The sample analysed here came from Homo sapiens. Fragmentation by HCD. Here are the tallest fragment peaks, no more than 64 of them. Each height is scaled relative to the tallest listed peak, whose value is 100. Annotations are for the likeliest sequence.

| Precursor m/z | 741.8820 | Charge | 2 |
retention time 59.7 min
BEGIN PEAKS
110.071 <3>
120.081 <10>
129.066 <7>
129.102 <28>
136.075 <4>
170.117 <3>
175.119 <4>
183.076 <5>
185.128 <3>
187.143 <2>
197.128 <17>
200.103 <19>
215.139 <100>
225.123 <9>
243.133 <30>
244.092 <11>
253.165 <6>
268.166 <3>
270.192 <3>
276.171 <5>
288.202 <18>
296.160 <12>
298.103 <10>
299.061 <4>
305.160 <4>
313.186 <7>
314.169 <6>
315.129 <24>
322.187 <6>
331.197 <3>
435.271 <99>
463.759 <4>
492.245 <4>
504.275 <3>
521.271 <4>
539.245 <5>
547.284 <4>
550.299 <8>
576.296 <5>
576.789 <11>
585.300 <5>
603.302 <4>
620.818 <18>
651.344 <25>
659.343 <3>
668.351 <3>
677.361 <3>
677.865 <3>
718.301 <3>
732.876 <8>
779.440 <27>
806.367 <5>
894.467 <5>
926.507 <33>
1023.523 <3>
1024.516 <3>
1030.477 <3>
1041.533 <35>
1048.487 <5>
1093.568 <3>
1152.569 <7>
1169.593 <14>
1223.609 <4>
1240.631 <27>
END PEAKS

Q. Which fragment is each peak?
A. y2 322.187, y3 435.271, y4 550.299, y5 651.344, y6 779.440, y7 926.507, y7(2+) 463.759, y8 1041.533, y8(2+) 521.271, y9 1169.593, y9(2+) 585.300, y10 1240.631, y10(2+) 620.818, y11(2+) 677.361, b2 243.133, b3 314.169, b9 1048.487, b11(2+) 659.343, y2-17 305.160, y8-18 1023.523, y8-17 1024.516, y9-17 1152.569, y9-18(2+) 576.296, y9-17(2+) 576.789, y10-17 1223.609, y11-18(2+) 668.351, b2-18 225.123, b3-18 296.160, b5-18 539.245, b9-18 1030.477, a2 215.139, p-18(2+) 732.876, internal IA 185.128, internal AQ 200.103, internal QD 244.092, internal LR 270.192, internal FK 276.171, internal IAQ 313.186, internal AQD 315.129, internal DFKT 492.245, immonium F 120.081, y11(2+) iso1 677.865

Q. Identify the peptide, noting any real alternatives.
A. EIAQDFKTDLRF (0.99)